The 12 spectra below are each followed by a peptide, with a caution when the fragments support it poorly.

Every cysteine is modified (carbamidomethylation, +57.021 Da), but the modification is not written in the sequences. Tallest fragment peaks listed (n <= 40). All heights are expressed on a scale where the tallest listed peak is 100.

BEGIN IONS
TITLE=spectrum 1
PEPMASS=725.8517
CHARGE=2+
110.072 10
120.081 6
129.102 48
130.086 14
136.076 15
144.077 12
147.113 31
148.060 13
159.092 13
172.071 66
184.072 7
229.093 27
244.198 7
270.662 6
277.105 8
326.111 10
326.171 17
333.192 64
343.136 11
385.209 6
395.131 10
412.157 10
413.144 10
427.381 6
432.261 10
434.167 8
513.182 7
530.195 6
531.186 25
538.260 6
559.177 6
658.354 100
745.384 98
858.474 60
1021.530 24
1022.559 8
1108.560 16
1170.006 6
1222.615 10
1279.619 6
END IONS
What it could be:
1. NGGNSYISPEVWK: 0.99
Modifications: none; Calculated mass: 1449.6888 Da; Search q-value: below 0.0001
Annotated peaks:
147.113  y1
333.192  y2
432.261  y3
658.354  y5
745.384  y6
858.474  y7
1021.530  y8
1108.560  y9
1222.615  y10
1279.619  y11
172.071  b2
229.093  b3
343.136  b4
129.102  y1-18
130.086  y1-17
326.111  b4-17
412.157  b5-18
413.144  b5-17
144.077  a2
326.171  int(PEV)
136.076  Imm-Y
159.092  Imm-W

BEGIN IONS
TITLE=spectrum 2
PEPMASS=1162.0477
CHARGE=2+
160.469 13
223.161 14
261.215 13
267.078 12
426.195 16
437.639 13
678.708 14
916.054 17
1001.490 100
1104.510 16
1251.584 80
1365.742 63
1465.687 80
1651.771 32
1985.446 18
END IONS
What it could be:
1. SVVEGAESVDVSYPHFVQDMK: 0.60
2. another sequence or form: 0.40
Annotated peaks:
1001.490  y8
1251.584  y10
1465.687  y12
1651.771  y14

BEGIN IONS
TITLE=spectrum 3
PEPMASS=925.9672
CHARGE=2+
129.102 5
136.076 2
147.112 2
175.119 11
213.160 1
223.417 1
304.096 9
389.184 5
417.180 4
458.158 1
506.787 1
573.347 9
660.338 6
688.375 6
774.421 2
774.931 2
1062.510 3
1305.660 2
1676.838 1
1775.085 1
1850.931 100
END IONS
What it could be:
1. MGDILELYLDDRLER: 0.90
Modifications: none; Calculated mass: 1849.9244 Da; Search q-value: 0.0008
Annotated peaks:
175.119  y1
573.347  y4
688.375  y5
774.421  y12^2
304.096  b3
417.180  b4
389.184  a4
1850.931  prec
136.076  Imm-Y

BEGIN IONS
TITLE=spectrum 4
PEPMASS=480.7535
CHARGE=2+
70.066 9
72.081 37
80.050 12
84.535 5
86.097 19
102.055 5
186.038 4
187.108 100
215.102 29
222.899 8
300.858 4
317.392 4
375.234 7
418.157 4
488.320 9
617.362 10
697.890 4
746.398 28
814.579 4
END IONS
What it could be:
1. DVEELVTR: 0.99
Modifications: none; Calculated mass: 959.4924 Da; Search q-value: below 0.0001
Annotated peaks:
375.234  y3
488.320  y4
617.362  y5
746.398  y6
215.102  b2
187.108  a2
72.081  Imm-V
86.097  Imm-L/I
102.055  Imm-E

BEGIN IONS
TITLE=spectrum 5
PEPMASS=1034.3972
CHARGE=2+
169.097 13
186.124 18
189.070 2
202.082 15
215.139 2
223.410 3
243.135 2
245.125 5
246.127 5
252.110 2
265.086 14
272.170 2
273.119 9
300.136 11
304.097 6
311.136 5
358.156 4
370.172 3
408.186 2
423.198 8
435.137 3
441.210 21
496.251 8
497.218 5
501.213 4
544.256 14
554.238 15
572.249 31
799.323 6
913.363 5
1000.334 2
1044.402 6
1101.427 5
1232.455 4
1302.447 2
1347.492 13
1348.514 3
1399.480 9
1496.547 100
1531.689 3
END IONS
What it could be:
1. SGGAPAMPPGGGMGGGMGGMGMDM: 0.90
Modifications: none; Calculated mass: 2066.7811 Da; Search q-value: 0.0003
Annotated peaks:
265.086  y2
1000.334  y11
1302.447  y15
1399.480  y16
1496.547  y17
202.082  b3
273.119  b4
370.172  b5
441.210  b6
572.249  b7
435.137  y4-18
423.198  b6-18
554.238  b7-18
245.125  a4
544.256  a7
169.097  int(AP)
189.070  int(GM)
300.136  int(PAM)
304.097  int(GMD)
497.218  int(PPGGGM)

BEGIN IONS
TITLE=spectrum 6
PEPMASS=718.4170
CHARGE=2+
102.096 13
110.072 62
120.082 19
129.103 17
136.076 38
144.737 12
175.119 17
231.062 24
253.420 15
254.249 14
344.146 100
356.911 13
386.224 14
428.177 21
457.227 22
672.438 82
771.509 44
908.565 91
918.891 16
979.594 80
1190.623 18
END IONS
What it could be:
1. DDLLAHVLVLATR: 0.99
Modifications: none; Calculated mass: 1434.8195 Da; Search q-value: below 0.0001
Annotated peaks:
175.119  y1
672.438  y6
771.509  y7
908.565  y8
979.594  y9
231.062  b2
344.146  b3
457.227  b4
110.072  Imm-H

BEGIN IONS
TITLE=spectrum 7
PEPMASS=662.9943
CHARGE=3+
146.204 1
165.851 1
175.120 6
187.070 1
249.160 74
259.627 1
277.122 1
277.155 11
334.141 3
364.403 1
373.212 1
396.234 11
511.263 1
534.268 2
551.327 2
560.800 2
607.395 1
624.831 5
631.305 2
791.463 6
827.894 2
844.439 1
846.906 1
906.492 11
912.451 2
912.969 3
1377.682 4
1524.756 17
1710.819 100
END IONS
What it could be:
1. YIGEFEQVDDGRAGKFR: 0.99
Modifications: none; Calculated mass: 1985.9595 Da; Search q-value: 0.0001
Annotated peaks:
175.120  y1
791.463  y7
396.234  y7^2
906.492  y8
511.263  y9^2
560.800  y10^2
624.831  y11^2
1377.682  y12
1524.756  y13
1710.819  y15
912.451  y16^2
277.155  b2
846.906  y15-18^2
249.160  a2
187.070  int(GE)
334.141  int(GEF)

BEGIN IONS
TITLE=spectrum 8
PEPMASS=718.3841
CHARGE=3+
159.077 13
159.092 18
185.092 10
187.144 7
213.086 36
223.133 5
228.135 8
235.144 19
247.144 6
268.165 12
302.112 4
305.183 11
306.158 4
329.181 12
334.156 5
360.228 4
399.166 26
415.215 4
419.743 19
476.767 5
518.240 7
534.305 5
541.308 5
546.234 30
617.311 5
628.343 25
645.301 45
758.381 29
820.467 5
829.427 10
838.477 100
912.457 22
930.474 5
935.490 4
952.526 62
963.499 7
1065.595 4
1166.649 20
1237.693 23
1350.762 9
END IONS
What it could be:
1. ASPDWFVIATINPLSHVGTK: 0.99
Modifications: none; Calculated mass: 2152.1317 Da; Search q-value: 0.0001
Annotated peaks:
305.183  y3
541.308  y5
628.343  y6
838.477  y8
419.743  y8^2
952.526  y9
476.767  y9^2
1065.595  y10
1166.649  y11
1237.693  y12
1350.762  y13
159.077  b2
306.158  y6-17^2
820.467  y8-18
935.490  y9-17
228.135  a3
185.092  int(SP)
213.086  int(PD)
247.144  int(FV)
302.112  int(DW)
329.181  int(TIN)
334.156  int(WF)
360.228  int(FVI)
399.166  int(PDW)
534.305  int(PLSHV)
546.234  int(PDWF)
645.301  int(PDWFV)
159.092  Imm-W

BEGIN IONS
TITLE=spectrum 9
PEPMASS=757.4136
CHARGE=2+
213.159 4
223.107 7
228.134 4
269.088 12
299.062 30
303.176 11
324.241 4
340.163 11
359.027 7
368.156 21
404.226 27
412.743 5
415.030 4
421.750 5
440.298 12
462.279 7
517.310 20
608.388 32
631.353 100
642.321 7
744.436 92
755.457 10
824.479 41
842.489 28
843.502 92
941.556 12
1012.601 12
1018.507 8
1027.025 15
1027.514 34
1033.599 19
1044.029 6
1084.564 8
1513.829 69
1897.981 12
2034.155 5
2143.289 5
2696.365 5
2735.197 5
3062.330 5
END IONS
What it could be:
1. EGNVVTVALNVPSSK: 0.50
2. another sequence or form: 0.50
Annotated peaks:
631.353  y6
744.436  y7
1513.829  prec

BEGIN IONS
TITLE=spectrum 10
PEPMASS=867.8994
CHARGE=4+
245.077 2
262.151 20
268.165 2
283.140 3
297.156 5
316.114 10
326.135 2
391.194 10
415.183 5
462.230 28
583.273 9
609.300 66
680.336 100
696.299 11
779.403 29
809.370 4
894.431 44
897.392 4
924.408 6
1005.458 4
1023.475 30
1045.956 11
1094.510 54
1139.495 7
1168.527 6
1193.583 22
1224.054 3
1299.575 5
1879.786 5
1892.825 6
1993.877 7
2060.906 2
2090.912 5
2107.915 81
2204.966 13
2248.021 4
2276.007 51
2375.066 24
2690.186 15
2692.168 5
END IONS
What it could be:
1. NTVDEHLDMLMFCHHLNPAVAEDVAFAESR: 0.99
Modifications: only the fixed ones; Calculated mass: 3467.5697 Da; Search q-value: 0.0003
Annotated peaks:
262.151  y2
391.194  y3
462.230  y4
609.300  y5
680.336  y6
779.403  y7
894.431  y8
1023.475  y9
1094.510  y10
1193.583  y11
696.299  b6
924.408  b8
1168.527  b10
1299.575  b11
1993.877  b16
2107.915  b17
2204.966  b18
2276.007  b19
2375.066  b20
2690.186  b23
897.392  b23^3
1005.458  y9-18
297.156  b3-18
1045.956  b17-17^2
2248.021  a19
245.077  int(DE)
268.165  int(PAV)
283.140  int(NPA)
316.114  int(AED)
415.183  int(VAED)
583.273  int(PAVAED)

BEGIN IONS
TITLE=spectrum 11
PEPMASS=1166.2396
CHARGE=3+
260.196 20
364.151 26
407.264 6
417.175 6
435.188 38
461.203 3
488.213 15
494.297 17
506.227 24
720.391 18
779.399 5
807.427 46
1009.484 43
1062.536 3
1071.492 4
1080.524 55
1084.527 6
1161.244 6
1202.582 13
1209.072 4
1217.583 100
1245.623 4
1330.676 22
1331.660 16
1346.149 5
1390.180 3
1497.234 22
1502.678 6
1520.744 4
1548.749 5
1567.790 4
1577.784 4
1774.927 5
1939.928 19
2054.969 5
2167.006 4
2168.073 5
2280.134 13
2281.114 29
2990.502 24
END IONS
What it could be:
1. SFEAAPGTIRGDFGLGFTDNIIHASDSPESFIK: 0.90
Modifications: none; Calculated mass: 3495.6947 Da; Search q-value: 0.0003
Annotated peaks:
260.196  y2
407.264  y3
494.297  y4
720.391  y6
807.427  y7
1009.484  y9
1080.524  y10
1217.583  y11
1330.676  y12
779.399  y14^2
364.151  b3
435.188  b4
506.227  b5
1202.582  b12
1939.928  b19
2280.134  b22
417.175  b4-18
488.213  b5-18
461.203  int(PESF)

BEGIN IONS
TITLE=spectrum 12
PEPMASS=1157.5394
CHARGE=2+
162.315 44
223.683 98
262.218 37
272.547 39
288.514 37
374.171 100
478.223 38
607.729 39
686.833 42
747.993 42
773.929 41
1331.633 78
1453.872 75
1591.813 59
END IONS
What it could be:
1. YGEPFEFIDDVEVLDELER: 0.60
2. another sequence or form: 0.40
Annotated peaks:
1331.633  y11
1591.813  y13

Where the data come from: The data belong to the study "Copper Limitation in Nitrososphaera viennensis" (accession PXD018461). This one is from Nitrososphaera viennensis EN76. The sample was digested using trypsin. Instrument = Q Exactive Plus. Charge deconvolution was applied to those fragments whose charge was readable.